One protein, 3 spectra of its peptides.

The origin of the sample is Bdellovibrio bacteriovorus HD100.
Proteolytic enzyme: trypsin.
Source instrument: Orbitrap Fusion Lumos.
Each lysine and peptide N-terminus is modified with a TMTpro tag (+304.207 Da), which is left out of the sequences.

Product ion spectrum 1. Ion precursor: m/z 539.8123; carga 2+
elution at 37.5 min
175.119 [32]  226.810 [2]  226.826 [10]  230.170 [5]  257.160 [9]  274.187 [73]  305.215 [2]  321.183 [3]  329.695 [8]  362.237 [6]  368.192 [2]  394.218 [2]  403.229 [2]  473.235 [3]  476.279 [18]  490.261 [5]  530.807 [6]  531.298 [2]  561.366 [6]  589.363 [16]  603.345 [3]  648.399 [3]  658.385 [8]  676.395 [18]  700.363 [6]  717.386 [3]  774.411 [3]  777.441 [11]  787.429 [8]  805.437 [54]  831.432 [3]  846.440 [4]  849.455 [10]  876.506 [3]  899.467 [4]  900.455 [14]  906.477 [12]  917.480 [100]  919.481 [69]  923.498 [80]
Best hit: GNLSEVR
Confidence: very strong, 99%
What each peak is:
- y2, 274.187
- b5, 805.437
- y1, 175.119
- b2, 476.279
- b4, 676.395
- b3, 589.363
- a5, 777.441
- y2-NH3, 257.160
- b4-H2O, 658.385
- b5-H2O, 787.429
- a3, 561.366
- y6-NH3, 700.363
- b1, 362.237
- p-H2O^2, 530.807
- y4, 490.261
- y6, 717.386
- y5, 603.345
- a4, 648.399
- y4-NH3, 473.235
- y3, 403.229
- p-NH3^2, 531.298
- cleaved tag, 305.215

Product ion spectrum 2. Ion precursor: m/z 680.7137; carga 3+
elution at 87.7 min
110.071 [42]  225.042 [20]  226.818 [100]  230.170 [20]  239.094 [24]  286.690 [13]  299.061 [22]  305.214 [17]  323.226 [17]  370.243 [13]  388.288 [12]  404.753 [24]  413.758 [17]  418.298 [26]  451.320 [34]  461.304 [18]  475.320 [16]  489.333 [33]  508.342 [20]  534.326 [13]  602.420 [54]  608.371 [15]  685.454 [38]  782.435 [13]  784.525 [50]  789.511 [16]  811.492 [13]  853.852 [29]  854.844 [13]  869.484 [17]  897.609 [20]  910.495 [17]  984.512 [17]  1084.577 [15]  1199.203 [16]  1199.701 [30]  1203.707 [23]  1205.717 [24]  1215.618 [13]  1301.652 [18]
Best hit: LALHSMVDYTLFGIR
Confidence: very strong, 99%
What each peak is:
- b3, 602.420
- immonium H, 110.071
- b2, 489.333
- b1, 418.298
- b5-H2O^2, 404.753
- y11, 1301.652
- b5^2, 413.758
- y8, 984.512
- cleaved tag, 305.214
- y7, 869.484
- b4^2, 370.243

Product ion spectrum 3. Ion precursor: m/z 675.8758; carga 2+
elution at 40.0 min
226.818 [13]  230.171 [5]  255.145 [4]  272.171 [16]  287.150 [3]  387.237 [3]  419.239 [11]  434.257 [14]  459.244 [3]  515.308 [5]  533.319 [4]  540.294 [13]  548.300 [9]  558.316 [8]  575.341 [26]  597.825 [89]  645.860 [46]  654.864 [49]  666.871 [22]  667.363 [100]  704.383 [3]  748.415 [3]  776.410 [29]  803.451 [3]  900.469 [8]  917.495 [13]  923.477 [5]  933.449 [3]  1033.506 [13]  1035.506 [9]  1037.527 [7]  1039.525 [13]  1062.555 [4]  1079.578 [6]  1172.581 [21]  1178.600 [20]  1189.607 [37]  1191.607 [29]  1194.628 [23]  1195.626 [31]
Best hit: ENVEFRPR
Confidence: very strong, 99%
What each peak is:
- p-NH3^2, 667.363
- b4, 776.410
- y4, 575.341
- p-H2O^2, 666.871
- y2, 272.171
- b1, 434.257
- b6^2, 540.294
- y7, 917.495
- b2, 548.300
- y4-NH3, 558.316
- y7-NH3, 900.469
- b6, 1079.578
- b5, 923.477
- b6-NH3, 1062.555
- y2-NH3, 255.145
- y6, 803.451
- a4, 748.415
- y5, 704.383

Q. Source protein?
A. Uncharacterized protein (Bd2726, Q6MJP4).

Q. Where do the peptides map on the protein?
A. LALHSMVDYTLFGIR (58-72), ENVEFRPR (312-319), GNLSEVR (578-584).

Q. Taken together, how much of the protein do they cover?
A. The peptides cover 30 of the 924 residues, i.e. 3%.